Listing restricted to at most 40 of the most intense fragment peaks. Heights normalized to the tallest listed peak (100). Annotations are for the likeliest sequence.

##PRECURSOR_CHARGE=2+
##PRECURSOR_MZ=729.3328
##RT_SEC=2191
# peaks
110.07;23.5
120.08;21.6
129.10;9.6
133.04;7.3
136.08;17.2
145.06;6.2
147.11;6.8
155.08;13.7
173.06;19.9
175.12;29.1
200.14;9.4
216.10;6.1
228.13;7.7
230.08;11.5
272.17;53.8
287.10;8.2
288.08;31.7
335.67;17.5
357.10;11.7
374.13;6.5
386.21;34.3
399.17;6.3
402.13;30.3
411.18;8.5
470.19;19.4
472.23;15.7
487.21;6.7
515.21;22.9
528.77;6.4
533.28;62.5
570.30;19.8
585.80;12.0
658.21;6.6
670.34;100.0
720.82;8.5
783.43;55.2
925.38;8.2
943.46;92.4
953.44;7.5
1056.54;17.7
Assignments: 110.07 = imm(H); 120.08 = imm(F); 133.04 = imm(C(cam)); 145.06 = a2; 173.06 = b2; 175.12 = y1; 200.14 = internal NL-CO; 228.13 = internal NL; 230.08 = internal DN; 272.17 = y2; 287.10 = internal GDN; 288.08 = b3; 374.13 = a4; 386.21 = y3; 399.17 = internal HFN; 402.13 = b4; 411.18 = internal C[Carbamidomethyl]LH; 472.23 = y7++; 487.21 = a5; 515.21 = b5; 528.77 = y8++; 533.28 = y4; 585.80 = y9++; 658.21 = b6-NH3; 670.34 = y5; 720.82 = prec-NH3++; 783.43 = y6; 925.38 = b8; 943.46 = y7; 1056.54 = y8
Ranking:
* DGDNLC[Carbamidomethyl]LHFNPR (very strong, 99%)
Calculated monoisotopic mass: 1456.6517 Da; Mass error: -0.5 ppm; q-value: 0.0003; Neutral mass: 1456.651 Da

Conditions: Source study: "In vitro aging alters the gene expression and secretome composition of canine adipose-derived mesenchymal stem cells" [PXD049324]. This one is from Canis lupus familiaris. 48 h serum-free DMEM conditioned medium; TCA/deoxycholate precipitation, DTT/IAA, trypsin digestion; EASY-nLC 1200 C18 2 h gradient; Q Exactive Plus DDA top-12. Recorded for this sample: strain: adipose-derived mesenchymal stem cells; material: secretome (conditioned culture medium); health: healthy donor; medium: serum-free DMEM low glucose, 48 h; extract: TCA/deoxycholate protein precipitation, trypsin digest. Peptides were produced with trypsin as the protease. Mass spectrometer used: Q Exactive Plus.